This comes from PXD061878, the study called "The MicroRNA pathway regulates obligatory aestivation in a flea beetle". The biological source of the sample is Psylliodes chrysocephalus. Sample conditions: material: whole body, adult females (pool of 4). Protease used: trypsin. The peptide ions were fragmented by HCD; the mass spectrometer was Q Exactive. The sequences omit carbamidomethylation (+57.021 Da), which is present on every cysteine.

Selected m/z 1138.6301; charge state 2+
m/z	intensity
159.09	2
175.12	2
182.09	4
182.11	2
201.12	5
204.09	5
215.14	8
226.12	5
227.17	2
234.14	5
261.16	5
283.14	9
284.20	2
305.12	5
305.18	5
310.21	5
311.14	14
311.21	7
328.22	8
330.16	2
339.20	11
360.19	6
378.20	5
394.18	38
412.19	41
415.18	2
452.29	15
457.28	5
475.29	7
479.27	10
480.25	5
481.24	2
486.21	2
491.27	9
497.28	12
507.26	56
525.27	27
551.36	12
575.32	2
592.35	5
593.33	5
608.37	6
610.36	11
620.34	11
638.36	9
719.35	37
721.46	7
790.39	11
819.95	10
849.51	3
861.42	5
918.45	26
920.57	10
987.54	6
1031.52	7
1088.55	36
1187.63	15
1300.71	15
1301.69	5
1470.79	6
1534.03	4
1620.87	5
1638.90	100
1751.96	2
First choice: FYTLIPAGILVGIGAAPMWASK
ID confidence: confident
Mods: none | Precursor mass error: +0.8 ppm | Cleavages seen: 14 of 21 | Taxon: Psylliodes chrysocephalus
Labelled peaks:
159.09  immonium W
215.14  int TL
226.12  int PAG
227.17  int LI
234.14  y2
283.14  a2
284.20  int GIL
305.18  y3
310.21  int TLI-H2O
311.14  b2
328.22  int TLI
339.20  int IPAG
360.19  int YTL-H2O
378.20  int YTL
394.18  b3-H2O
412.19  b3
415.18  int PMW
452.29  int PAGIL
486.21  int APMW
497.28  a4
507.26  b4-H2O
525.27  b4
551.36  int PAGILV
610.36  a5
620.34  b5-H2O
638.36  b5
719.35  y6
790.39  y7
819.95  y17(2+)
861.42  y8
918.45  y9
1031.52  y10
1088.55  y11
1187.63  y12
1300.71  y13
1638.90  y17
1751.96  y18